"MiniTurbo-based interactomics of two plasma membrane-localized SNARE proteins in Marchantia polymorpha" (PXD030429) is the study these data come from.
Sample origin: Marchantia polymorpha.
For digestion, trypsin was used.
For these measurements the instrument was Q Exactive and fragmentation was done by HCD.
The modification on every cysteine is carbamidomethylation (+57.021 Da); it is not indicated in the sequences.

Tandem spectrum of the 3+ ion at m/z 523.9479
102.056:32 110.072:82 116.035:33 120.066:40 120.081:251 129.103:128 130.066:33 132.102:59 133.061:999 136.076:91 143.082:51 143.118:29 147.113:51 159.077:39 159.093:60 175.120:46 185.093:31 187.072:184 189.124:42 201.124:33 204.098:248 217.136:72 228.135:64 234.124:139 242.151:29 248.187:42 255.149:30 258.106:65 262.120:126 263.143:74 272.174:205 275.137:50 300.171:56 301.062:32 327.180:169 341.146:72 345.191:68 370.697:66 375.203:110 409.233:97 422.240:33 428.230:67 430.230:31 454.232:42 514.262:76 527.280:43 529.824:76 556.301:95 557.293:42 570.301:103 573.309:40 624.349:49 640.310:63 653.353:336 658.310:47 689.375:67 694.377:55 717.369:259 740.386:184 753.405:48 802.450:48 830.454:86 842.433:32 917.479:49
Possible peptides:
- LRNEGFLSPFHPR (0.99)
Mods: none
Monoisotopic mass: 1568.8212 Da
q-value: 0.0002
From protein: Uncharacterized protein (Mp_4g05140, A0AAF6B6J3)
Position in protein: 299-311
Observed mass: 1568.822 Da
Peak annotations: 653.353 is y5 | 717.369 is b6 | 120.081 is imm(F) | 272.174 is y2 | 740.386 is y6 | 327.180 is y5^2 | 570.301 is b5 | 409.233 is y3 | 556.301 is y4 | 830.454 is b7 | 110.072 is imm(H) | 689.375 is a6 | 370.697 is y6^2 | 917.479 is b8 | 175.120 is y1 | 102.056 is imm(E) | 255.149 is y2-NH3